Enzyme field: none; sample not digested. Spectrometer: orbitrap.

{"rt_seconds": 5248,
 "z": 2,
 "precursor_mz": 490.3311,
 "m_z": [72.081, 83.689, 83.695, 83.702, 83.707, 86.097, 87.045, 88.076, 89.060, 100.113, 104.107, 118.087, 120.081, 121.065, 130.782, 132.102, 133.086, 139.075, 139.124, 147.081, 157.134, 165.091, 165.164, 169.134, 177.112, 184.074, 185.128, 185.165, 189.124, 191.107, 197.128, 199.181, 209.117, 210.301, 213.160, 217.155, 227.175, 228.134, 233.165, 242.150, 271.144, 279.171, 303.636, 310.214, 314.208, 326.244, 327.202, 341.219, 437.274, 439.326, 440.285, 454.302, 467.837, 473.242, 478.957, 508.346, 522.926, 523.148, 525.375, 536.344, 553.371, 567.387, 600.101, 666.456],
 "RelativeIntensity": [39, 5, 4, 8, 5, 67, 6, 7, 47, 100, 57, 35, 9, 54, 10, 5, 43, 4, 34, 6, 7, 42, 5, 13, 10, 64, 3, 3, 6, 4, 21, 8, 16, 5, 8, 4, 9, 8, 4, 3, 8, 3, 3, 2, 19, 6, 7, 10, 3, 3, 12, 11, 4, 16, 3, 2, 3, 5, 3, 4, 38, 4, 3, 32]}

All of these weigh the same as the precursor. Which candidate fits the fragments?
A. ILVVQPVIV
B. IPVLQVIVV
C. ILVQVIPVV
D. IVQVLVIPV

C.

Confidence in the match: 99%
Peaks accounted for:
86.097 Imm-L/I
72.081 Imm-V
553.371 b5
118.087 y1
666.456 b6
314.208 y3
440.285 int. LVQV
454.302 b4
341.219 int. LVQ
227.175 b2
199.181 a2
327.202 int. VQV
326.244 b3
217.155 y2
536.344 b5-NH3
525.375 a5
437.274 b4-NH3
310.214 int. VIP